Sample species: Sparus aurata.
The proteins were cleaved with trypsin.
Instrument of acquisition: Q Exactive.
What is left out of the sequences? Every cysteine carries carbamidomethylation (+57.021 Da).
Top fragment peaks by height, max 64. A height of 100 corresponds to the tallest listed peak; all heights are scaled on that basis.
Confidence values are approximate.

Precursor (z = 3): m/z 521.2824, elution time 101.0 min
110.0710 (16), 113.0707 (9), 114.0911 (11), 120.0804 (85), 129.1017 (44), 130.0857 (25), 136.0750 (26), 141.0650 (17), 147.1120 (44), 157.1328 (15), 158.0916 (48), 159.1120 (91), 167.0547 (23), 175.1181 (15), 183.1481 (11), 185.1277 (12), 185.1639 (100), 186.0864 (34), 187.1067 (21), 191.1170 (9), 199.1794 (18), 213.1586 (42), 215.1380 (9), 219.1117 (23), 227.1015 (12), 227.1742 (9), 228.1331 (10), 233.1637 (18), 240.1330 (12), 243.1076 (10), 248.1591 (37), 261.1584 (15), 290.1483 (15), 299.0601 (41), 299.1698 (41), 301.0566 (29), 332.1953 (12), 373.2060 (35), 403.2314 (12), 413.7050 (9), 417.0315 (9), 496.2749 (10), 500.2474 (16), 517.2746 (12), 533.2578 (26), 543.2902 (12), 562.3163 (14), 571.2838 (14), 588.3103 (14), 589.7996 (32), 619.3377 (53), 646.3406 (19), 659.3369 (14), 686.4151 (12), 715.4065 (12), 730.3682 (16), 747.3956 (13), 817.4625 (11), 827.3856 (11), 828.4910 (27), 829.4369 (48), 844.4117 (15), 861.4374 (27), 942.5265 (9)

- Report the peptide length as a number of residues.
  Length: 15 residues.

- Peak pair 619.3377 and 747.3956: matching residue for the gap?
  The step is 128.0579; glutamine (Q) has residue mass 128.0586 and matches it.

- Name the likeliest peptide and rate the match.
  NALFAAINQGSNITK
Confidence in the match: 0.99

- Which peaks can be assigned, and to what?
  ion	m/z
imm(F)	120.0804
y(1)-H2O	129.1017
y(1)-NH3	130.0857
y(1)	147.1120
a(2)	158.0916
b(2)	186.0864
y(2)	248.1591
internal-FAA	290.1483
b(3)	299.1698
internal-ALF	332.1953
internal-ALFA	403.2314
b(5)-NH3	500.2474
b(5)	517.2746
y(5)	562.3163
b(6)-NH3	571.2838
b(6)	588.3103
y(6)	619.3377
y(7)-NH3	730.3682
y(7)	747.3956
y(8)-NH3	844.4117
y(8)	861.4374

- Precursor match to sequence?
  The calculated m/z is 521.2826, so the error is -0.4 ppm.

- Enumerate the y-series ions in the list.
  y1, y2, y5, y6, y7 and y8.

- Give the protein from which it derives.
  Adenylyl cyclase-associated protein (CAP1, A0A671U7N5), residues 258 to 272.